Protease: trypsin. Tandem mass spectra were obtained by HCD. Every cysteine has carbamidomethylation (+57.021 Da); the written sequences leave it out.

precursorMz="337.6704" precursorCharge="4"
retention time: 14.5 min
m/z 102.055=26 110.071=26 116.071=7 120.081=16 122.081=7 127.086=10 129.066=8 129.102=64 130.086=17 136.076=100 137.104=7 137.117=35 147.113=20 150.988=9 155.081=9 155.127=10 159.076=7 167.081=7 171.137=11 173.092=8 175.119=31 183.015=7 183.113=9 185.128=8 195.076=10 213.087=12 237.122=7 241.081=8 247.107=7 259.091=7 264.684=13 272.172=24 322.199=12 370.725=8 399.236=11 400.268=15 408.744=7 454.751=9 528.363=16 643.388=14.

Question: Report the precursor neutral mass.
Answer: 1346.652 Da; that is (m/z − 1.00728) times 4.

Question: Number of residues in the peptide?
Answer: Its length is 11 residues.

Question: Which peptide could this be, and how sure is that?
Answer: EEYEGPN[Deamidated]KKPR
Probability correct: 0.99

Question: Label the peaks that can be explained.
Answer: a1 = 102.055, internal GP-CO = 127.086, imm. Y = 136.076, internal GP = 155.081, y1 = 175.119, internal PN[Deamidated] = 213.087, b2-H2O = 241.081, b2 = 259.091, y4^2 = 264.684, y2 = 272.172, y5^2 = 322.199, y6^2 = 370.725, y7^2 = 399.236, y3 = 400.268, y8-H2O^2 = 454.751, y4 = 528.363, y5 = 643.388

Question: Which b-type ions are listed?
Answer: b2.